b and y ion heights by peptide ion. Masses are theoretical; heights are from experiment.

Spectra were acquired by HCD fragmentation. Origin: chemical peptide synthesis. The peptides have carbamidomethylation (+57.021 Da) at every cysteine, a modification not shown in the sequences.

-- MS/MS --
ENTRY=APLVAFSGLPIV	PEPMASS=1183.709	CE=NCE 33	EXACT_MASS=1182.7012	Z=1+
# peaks
    x 169.097 rel_int 94 annotation b2
    x 231.170 rel_int 36 annotation y2
    x 282.181 rel_int 227 annotation b3
    x 328.223 rel_int 257 annotation y3
    x 381.250 rel_int 999 annotation b4
    x 441.307 rel_int 40 annotation y4
    x 452.287 rel_int 127 annotation b5
    x 599.355 rel_int 63 annotation b6
    x 686.387 rel_int 46 annotation b7
    x 743.409 rel_int 97 annotation b8
    x 856.493 rel_int 40 annotation b9

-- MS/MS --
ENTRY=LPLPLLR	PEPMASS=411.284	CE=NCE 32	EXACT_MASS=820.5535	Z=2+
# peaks
    x 175.119 rel_int 103 annotation y1
    x 211.144 rel_int 324 annotation b2
    x 249.674 rel_int 154 annotation y4^2+
    x 324.228 rel_int 45 annotation b3
    x 354.742 rel_int 106 annotation y6^2+
    x 498.340 rel_int 999 annotation y4
    x 611.424 rel_int 278 annotation y5
    x 708.477 rel_int 260 annotation y6

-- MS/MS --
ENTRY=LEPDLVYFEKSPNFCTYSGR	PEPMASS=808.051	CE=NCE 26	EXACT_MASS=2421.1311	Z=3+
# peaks
    x 175.119 rel_int 15 annotation y1
    x 243.134 rel_int 360 annotation b2
    x 319.172 rel_int 29 annotation y3
    x 372.161 rel_int 24 annotation y6^2+
    x 445.695 rel_int 25 annotation y7^2+
    x 455.214 rel_int 23 annotation b4
    x 482.236 rel_int 36 annotation y4
    x 551.243 rel_int 87 annotation y9^2+
    x 568.298 rel_int 62 annotation b5
    x 583.283 rel_int 92 annotation y5
    x 594.759 rel_int 45 annotation y10^2+
    x 658.806 rel_int 104 annotation y11^2+
    x 667.366 rel_int 58 annotation b6
    x 723.328 rel_int 122 annotation y12^2+
    x 743.314 rel_int 108 annotation y6
    x 796.862 rel_int 294 annotation y13^2+
    x 830.429 rel_int 16 annotation b7
    x 878.393 rel_int 984 annotation y14^2+
    x 890.383 rel_int 46 annotation y7
    x 927.928 rel_int 323 annotation y15^2+
    x 984.470 rel_int 192 annotation y16^2+
    x 1004.425 rel_int 40 annotation y8
    x 1041.983 rel_int 134 annotation y17^2+
    x 1090.510 rel_int 999 annotation y18^2+
    x 1101.478 rel_int 199 annotation y9
    x 1155.031 rel_int 18 annotation y19^2+
    x 1188.510 rel_int 145 annotation y10
    x 1316.605 rel_int 36 annotation y11
    x 1321.667 rel_int 16 annotation b11
    x 1592.716 rel_int 14 annotation y13
    x 1755.780 rel_int 17 annotation y14